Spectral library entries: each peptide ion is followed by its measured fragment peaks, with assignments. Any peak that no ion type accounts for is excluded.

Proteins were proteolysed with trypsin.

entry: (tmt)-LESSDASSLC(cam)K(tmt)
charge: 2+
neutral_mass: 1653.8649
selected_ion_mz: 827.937
|| m/z || rel. int. || label ||
|| 230.17 || 85 || tag ion ||
|| 315.26 || 24 || a1 ||
|| 343.25 || 32 || b1 ||
|| 376.27 || 26 || y1 ||
|| 472.29 || 73 || b2 ||
|| 536.31 || 95 || y2 ||
|| 559.33 || 42 || b3 ||
|| 761.39 || 100 || b5 ||
|| 818.94 || 84 || p-H2O²⁺ ||
|| 819.43 || 21 || p-NH3²⁺ ||
|| 823.46 || 43 || y5 ||
|| 832.42 || 23 || b6 ||
|| 894.50 || 45 || y6 ||
|| 1006.48 || 41 || b8 ||
|| 1096.57 || 27 || y8 ||
//
P(correct): 99%

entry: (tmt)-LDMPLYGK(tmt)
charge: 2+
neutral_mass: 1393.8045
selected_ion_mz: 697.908
|| m/z || rel. int. || label ||
|| 136.08 || 18 || imm(Y) ||
|| 230.17 || 35 || tag ion ||
|| 343.25 || 22 || b1 ||
|| 433.30 || 18 || y2 ||
|| 458.28 || 46 || b2 ||
|| 589.32 || 88 || b3 ||
|| 596.36 || 34 || y3 ||
|| 686.37 || 19 || b4 ||
|| 688.90 || 14 || p-H2O²⁺ ||
|| 799.45 || 27 || b5 ||
|| 806.50 || 100 || y5 ||
|| 937.54 || 33 || y6 ||
|| 1052.56 || 24 || y7 ||
//
P(correct): 99%

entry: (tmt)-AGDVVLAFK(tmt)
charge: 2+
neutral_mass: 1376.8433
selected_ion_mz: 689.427
|| m/z || rel. int. || label ||
|| 230.17 || 49 || tag ion ||
|| 376.27 || 12 || y1 ||
|| 473.25 || 32 || b3 ||
|| 572.33 || 14 || b4 ||
|| 594.39 || 20 || y3 ||
|| 671.39 || 100 || b5 ||
|| 707.47 || 26 || y4 ||
|| 756.48 || 16 || a6 ||
|| 784.48 || 33 || b6 ||
|| 806.53 || 49 || y5 ||
|| 855.52 || 28 || b7 ||
|| 905.60 || 31 || y6 ||
|| 1002.58 || 25 || b8 ||
//
P(correct): 99%